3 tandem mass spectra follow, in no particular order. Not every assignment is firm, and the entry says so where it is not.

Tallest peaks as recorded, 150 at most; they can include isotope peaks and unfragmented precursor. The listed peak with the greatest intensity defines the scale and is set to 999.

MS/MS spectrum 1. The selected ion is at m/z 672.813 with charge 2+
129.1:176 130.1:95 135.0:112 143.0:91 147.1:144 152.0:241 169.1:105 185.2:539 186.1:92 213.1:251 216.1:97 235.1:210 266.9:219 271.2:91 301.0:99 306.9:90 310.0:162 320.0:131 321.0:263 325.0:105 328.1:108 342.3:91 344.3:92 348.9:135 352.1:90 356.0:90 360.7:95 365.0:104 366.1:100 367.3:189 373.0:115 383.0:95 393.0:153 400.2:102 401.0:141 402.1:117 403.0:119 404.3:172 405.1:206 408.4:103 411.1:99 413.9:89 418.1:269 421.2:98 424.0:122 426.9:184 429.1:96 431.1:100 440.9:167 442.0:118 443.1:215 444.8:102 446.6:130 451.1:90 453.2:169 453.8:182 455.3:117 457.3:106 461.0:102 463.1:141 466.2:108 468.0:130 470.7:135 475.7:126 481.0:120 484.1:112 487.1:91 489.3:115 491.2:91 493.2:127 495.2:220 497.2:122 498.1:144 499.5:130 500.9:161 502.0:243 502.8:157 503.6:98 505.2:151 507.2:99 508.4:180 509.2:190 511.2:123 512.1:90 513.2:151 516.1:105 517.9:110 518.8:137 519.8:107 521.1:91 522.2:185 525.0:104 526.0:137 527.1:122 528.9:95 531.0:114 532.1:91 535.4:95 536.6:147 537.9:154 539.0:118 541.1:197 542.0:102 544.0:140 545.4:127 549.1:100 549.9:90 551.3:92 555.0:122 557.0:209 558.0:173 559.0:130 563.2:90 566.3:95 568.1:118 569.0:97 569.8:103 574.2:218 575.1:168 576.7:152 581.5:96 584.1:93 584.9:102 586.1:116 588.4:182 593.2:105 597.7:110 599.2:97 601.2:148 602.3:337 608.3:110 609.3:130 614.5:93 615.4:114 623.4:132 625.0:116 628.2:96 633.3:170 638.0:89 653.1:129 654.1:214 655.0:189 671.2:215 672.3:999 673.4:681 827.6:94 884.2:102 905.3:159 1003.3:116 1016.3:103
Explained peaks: {"147.1": "y(1)+", "321.0": "y(3)+", "418.1": "y(4)+", "505.2": "y(5)+", "602.3": "y(6)+", "453.8": "y(8)++", "1003.3": "y(9)+", "213.1": "b(2)+", "342.3": "b(3)+", "129.1": "y(1)-H2O+", "421.2": "b(4)-H2O+", "185.2": "a(2)+"}
First choice: LVEPHS[+79.9663]PSPSSK, 98%

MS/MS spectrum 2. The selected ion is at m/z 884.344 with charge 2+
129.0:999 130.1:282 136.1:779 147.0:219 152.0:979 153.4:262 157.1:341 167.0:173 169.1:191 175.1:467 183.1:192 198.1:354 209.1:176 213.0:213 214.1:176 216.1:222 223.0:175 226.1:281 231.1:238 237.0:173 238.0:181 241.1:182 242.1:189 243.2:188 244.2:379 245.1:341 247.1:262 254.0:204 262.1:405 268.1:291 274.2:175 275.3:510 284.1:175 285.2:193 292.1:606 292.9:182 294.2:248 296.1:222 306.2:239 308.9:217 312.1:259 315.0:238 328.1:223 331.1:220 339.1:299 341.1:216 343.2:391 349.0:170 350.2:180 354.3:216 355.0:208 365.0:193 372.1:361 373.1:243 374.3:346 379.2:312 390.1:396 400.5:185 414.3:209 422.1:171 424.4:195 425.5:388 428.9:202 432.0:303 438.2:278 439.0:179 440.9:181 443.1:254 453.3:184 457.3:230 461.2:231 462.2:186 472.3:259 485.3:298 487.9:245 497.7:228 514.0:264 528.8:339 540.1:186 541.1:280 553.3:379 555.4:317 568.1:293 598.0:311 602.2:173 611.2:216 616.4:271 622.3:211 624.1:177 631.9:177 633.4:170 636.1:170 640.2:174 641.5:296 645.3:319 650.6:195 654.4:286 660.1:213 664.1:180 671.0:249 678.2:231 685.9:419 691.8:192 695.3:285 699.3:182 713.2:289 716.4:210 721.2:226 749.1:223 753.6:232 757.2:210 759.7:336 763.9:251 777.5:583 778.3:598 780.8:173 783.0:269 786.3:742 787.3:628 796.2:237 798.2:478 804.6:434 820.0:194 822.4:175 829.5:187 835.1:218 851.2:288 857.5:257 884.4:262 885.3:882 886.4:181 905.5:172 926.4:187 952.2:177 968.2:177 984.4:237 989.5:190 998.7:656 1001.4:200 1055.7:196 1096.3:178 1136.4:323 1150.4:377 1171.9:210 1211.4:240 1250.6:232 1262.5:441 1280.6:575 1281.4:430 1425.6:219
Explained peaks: {"175.1": "y(1)+", "262.1": "y(2)+", "553.3": "y(5)+", "798.2": "y(7)+", "998.7": "y(9)+", "292.1": "b(2)+", "379.2": "b(3)+", "157.1": "y(1)-H2O+", "274.2": "b(2)-H2O+", "136.1": "Imm-Y"}
First choice: KYSGS[+79.9663]S[+79.9663]LSNMGAYSR, 30% or KYS[+79.9663]GSS[+79.9663]LSNMGAYSR, 15% or KYSGS[+79.9663]SLS[+79.9663]NMGAYSR, 15% or KYS[+79.9663]GSSLS[+79.9663]NMGAYSR, 10%
Same sequence; the site is what is uncertain.

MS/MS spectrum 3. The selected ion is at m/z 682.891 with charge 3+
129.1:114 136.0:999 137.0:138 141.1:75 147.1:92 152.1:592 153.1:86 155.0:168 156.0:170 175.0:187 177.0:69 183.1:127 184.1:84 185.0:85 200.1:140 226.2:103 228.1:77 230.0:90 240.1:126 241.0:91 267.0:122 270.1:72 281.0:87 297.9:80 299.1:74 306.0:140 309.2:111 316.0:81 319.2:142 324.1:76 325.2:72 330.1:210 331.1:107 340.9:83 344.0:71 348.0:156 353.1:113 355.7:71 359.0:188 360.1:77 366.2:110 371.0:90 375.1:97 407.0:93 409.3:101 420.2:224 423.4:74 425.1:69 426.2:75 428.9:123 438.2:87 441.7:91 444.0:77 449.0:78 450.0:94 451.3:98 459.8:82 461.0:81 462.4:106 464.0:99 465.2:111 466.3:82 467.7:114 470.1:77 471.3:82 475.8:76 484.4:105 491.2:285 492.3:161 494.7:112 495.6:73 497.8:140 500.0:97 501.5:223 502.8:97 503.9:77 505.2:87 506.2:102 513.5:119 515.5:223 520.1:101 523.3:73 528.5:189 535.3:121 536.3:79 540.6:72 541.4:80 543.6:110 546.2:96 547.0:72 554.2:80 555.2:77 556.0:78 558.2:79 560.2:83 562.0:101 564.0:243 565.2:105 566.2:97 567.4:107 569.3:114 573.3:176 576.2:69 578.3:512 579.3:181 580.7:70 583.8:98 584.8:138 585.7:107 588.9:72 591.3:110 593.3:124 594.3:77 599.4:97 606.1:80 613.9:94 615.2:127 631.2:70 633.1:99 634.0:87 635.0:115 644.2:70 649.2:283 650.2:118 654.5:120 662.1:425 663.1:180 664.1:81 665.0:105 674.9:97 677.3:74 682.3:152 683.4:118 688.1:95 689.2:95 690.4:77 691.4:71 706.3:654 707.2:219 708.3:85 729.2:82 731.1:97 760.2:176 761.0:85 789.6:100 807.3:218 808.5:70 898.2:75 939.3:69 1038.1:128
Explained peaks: nothing assigned
First choice: no reliable match

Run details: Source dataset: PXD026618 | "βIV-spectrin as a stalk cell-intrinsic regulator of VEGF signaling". The sample material stems from Mus musculus. Mass spectrometer used: Orbitrap Fusion Lumos. The fragment scans are low resolution (about ±0.5 m/z).